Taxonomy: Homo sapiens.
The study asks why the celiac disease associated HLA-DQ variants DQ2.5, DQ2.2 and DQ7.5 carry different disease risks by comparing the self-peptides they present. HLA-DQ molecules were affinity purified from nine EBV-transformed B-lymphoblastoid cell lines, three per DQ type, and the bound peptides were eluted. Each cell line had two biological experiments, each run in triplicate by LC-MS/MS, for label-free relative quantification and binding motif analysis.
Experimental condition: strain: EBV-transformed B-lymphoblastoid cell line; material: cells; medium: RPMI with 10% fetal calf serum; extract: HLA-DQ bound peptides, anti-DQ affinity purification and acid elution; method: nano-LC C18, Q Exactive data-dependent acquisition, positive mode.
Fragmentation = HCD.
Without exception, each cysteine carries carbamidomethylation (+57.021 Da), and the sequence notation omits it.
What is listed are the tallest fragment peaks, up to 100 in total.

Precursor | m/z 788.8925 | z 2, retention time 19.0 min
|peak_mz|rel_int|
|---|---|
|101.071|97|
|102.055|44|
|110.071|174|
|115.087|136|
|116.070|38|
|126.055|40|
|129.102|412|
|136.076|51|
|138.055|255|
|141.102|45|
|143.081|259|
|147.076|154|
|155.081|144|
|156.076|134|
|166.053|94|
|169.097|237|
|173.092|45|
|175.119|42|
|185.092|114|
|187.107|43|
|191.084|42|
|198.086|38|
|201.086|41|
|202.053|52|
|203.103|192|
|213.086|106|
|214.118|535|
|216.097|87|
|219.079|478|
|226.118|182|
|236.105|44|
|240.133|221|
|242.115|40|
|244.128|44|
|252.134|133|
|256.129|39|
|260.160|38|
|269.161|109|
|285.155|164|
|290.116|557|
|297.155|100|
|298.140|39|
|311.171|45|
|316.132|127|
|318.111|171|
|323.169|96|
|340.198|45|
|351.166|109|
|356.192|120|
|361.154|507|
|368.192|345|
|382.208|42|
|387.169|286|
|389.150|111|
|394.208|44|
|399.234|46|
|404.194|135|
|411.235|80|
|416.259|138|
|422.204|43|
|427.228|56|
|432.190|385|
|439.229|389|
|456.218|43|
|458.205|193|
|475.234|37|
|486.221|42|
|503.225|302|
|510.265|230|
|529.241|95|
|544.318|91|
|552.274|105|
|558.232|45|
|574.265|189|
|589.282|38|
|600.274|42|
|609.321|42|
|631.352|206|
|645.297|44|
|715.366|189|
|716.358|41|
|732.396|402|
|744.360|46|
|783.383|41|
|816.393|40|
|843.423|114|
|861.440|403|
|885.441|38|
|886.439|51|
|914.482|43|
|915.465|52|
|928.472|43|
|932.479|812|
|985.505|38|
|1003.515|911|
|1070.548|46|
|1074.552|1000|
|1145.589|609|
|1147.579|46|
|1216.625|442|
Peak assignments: 147.076 [y1] | 260.160 [y2] | 416.259 [y3] | 544.318 [y4] | 631.352 [y5] | 732.396 [y6] | 861.440 [y7] | 932.479 [y8] | 1003.515 [y9] | 1074.552 [y10] | 1145.589 [y11] | 1216.625 [y12] | 143.081 [b2] | 214.118 [b3] | 361.154 [b4] | 432.190 [b5] | 503.225 [b6] | 574.265 [b7] | 645.297 [b8] | 399.234 [y3-NH3] | 715.366 [y6-NH3] | 843.423 [y7-H2O] | 985.505 [y9-H2O] | 744.360 [y15-H2O++] | 297.155 [b4-CH4SO] | 368.192 [b5-CH4SO] | 439.229 [b6-CH4SO] | 510.265 [b7-CH4SO] | 115.087 [a2] | 404.194 [a5] | 475.234 [a6] | 173.092 [internal AE-CO] | 191.084 [internal AM(+15.99)-CO] | 198.086 [internal SQ-H2O] | 201.086 [internal AE] | 216.097 [internal SQ] | 219.079 [internal AM(+15.99)] | 285.155 [internal AAAA] | 290.116 [internal AAM(+15.99)] | 101.071 [imm Q] | 102.055 [imm E]
Likeliest peptide: AAAM(+15.99)AAAAAETSQRIQ
Certainty: 99%
Modifications: oxidation on M4; Chemical formula: C63H109N21O24S; Theoretical neutral mass: 1575.7675 Da; Share of listed intensity explained: 66%; Cleavages seen: 14 of 15; Species: Homo sapiens; Residues the ladder does not order: none